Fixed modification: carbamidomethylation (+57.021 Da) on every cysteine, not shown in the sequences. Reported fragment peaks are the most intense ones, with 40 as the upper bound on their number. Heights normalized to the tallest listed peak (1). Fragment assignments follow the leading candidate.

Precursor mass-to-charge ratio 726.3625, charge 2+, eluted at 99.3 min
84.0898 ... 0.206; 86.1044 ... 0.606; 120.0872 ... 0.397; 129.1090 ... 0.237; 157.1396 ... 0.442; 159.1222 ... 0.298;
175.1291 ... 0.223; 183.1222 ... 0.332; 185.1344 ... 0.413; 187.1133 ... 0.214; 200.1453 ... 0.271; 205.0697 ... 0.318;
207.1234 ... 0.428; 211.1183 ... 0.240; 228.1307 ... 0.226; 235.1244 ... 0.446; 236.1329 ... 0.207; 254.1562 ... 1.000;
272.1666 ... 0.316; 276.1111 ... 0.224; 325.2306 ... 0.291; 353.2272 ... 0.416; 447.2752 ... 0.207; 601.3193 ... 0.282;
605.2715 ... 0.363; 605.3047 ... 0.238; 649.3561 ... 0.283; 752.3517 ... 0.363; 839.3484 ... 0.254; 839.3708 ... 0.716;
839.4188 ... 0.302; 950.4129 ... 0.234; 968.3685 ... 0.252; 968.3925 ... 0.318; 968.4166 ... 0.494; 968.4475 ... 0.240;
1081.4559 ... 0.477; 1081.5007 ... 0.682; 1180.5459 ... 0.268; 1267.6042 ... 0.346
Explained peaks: 129.1090 (imm(R)), 157.1396 (a2), 185.1344 (b2), 254.1562 (b3-18), 272.1666 (b3), 353.2272 (b4-18), 605.2715 (y5), 752.3517 (y6), 839.3708 (y7), 950.4129 (y8-18), 968.4166 (y8), 1081.5007 (y9), 1180.5459 (y10), 1267.6042 (y11)
Suggested sequence: ALSVIESFGNCVR (confidence 99%)
Modified residues: only the fixed ones
Molecular formula: C62H102N18O20S
Error: -9.2 ppm
Protein: Pyrroline-5-carboxylate reductase (proC, O25773)
Taxon: Helicobacter pylori
Neutral mass: 1450.710 Da

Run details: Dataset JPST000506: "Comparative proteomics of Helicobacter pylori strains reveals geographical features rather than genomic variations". Sample conditions: organism: Helicobacter pylori. Proteolysis: trypsin.